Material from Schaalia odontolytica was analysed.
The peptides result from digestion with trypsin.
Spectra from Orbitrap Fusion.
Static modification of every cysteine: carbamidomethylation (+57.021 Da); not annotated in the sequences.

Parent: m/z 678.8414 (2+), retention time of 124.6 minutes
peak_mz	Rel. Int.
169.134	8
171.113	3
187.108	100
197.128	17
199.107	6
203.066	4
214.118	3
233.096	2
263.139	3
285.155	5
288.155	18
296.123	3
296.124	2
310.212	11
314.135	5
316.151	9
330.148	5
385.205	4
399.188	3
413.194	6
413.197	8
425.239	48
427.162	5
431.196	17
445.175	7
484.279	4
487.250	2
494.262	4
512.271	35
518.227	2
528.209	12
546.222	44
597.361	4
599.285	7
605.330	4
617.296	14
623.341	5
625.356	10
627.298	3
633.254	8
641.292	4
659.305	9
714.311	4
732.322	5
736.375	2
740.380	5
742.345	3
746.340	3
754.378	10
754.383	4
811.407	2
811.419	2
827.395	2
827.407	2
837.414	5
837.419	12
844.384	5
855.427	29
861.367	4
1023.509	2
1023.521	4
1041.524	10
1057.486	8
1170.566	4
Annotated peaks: 169.13 -> internal PV-CO | 171.11 -> internal PT-CO | 187.11 -> y2 | 197.13 -> internal PV | 199.11 -> internal PT | 203.07 -> b2 | 233.10 -> internal TM | 288.16 -> y3 | 296.12 -> internal DPT-H2O | 310.21 -> internal IPV | 314.14 -> internal DPT | 316.15 -> b3 | 330.15 -> internal PTM | 385.21 -> a4 | 413.20 -> b4 | 425.24 -> internal DIPV | 431.20 -> internal PTMT | 445.18 -> internal DPTM | 484.28 -> a5 | 494.26 -> b5-H2O | 512.27 -> b5 | 597.36 -> a6 | 599.29 -> y6-H2O | 617.30 -> y6 | 623.34 -> internal PVIDPT | 625.36 -> b6 | 714.31 -> y7-H2O | 732.32 -> y7 | 740.38 -> b7 | 827.40 -> y8-H2O | 1023.52 -> y10-H2O | 1041.52 -> y10 | 1170.57 -> b11
Best hit: SDIPVIDPTMTPA
Assignment confidence: high, 99%
Lower-ranked matches: n/a
Mods: none | Calculated monoisotopic mass: 1355.6643 Da | Precursor mass error: +2.9 ppm | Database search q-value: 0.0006 | From protein: Glucose-6-phosphate isomerase (pgi, A0A857A934) | Species: Schaalia odontolytica | Measured neutral mass: 1355.668 Da | Specificity: one end was not made by the enzyme